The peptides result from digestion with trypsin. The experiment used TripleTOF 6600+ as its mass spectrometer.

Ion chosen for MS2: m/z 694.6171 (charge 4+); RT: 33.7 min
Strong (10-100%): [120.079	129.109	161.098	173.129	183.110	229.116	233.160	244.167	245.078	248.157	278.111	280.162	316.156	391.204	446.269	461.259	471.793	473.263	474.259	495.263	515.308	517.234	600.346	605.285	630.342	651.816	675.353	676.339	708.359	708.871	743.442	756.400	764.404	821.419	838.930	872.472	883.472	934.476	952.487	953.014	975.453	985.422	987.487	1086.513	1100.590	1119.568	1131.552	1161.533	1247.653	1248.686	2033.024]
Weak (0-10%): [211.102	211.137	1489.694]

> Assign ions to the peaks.
| m/z | ion |
|---|---|
| 120.08 | immonium F |
| 183.11 | b2-NH3 |
| 229.12 | int ID |
| 244.17 | y2 |
| 245.08 | int DE |
| 515.31 | y5 |
| 605.29 | b5 |
| 630.34 | y6 |
| 651.82 | b12^2+ |
| 676.34 | b6 |
| 708.36 | b13^2+ |
| 743.44 | y7 |
| 756.40 | b14-NH3^2+ |
| 872.47 | y8 |
| 952.49 | b17^2+ |
| 987.49 | y9 |
| 1100.59 | y10 |
| 1247.65 | y11 |
| 2033.02 | b18 |

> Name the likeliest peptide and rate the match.
KAFEEAEKNAPSIIFIDEIDSIAPK - 0.99

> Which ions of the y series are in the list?
y2, y5, y6, y7, y8, y9, y10 and y11.

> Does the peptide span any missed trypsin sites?
Yes; the enzyme missed 2, after K1 and K8.

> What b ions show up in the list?
b5, b6, b12, b13, b17 and b18.

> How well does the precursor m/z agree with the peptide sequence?
theoretical_mz=694.6167; error=+0.5 ppm.